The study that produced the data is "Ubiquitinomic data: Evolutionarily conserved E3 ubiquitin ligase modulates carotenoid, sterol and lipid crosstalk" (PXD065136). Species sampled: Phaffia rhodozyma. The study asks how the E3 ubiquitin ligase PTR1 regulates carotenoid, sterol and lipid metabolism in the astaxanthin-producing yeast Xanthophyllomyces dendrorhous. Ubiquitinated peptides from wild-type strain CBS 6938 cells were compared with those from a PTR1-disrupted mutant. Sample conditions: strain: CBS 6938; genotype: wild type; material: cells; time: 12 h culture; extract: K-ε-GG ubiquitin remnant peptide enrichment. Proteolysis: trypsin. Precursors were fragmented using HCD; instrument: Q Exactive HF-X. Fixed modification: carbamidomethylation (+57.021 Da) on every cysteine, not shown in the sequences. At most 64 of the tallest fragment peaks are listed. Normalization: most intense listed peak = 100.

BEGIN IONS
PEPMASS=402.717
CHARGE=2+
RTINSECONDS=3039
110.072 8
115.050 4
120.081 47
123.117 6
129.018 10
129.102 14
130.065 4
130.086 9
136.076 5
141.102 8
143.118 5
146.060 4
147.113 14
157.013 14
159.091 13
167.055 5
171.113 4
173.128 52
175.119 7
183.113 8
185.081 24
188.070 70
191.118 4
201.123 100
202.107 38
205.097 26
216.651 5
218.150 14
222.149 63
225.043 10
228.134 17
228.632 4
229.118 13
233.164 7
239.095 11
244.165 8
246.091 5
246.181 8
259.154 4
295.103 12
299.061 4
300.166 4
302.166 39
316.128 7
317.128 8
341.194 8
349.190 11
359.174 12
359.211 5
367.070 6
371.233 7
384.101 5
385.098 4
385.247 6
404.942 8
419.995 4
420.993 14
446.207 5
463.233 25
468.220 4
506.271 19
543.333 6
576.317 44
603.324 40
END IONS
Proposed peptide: DLINMAK
P(correct): 0.98
Modified residues: none
Chemical formula: C34H61N9O11S
Theoretical neutral mass: 803.4211 Da
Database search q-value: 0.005
Species: Phaffia rhodozyma
Observed mass: 803.419 Da
Assignments: 147.113 y_1+; 218.150 y_2+; 349.190 y_3+; 463.233 y_4+; 576.317 y_5+; 229.118 b_2+; 129.102 y_1-H2O+; 130.086 y_1-NH3+; 446.207 y_4-NH3+; 201.123 a_2+; 317.128 internal-NMA; 359.174 internal-INM